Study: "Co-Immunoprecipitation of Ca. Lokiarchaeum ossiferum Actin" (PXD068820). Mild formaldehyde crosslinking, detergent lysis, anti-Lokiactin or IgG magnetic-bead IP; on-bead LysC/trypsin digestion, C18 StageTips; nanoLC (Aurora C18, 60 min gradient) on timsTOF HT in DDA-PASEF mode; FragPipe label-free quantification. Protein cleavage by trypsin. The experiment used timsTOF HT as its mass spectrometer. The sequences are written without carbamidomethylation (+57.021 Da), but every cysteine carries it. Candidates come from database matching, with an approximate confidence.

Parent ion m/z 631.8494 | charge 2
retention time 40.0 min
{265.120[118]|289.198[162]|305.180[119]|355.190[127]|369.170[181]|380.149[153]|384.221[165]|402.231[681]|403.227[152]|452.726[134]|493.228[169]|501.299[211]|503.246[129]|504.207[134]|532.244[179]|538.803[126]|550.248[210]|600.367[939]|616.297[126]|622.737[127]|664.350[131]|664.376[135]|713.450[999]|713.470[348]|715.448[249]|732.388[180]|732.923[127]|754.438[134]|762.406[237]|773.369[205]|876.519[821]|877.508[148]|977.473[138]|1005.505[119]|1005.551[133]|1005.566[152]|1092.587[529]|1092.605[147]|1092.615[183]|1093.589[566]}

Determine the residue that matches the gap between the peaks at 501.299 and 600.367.
The gap is 99.068, which matches valine (V), residue mass 99.068.

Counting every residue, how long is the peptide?
It contains 12 residues.

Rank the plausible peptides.
AVSEYLVVPASK [99%]

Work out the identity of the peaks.
  305.180 y3
  402.231 y4
  501.299 y5
  600.367 y6
  713.450 y7
  876.519 y8
  1005.566 y9
  1092.587 y10
  550.248 b5
  762.406 b7
  384.221 y4-H2O
  369.170 b4-H2O
  532.244 b5-H2O
  493.228 SEYL internal
  1093.589 y10 iso1

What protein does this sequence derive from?
NADH-quinone oxidoreductase subunit NuoE (NEF87_001207, A0ABY6HPU9), residues 44 to 55.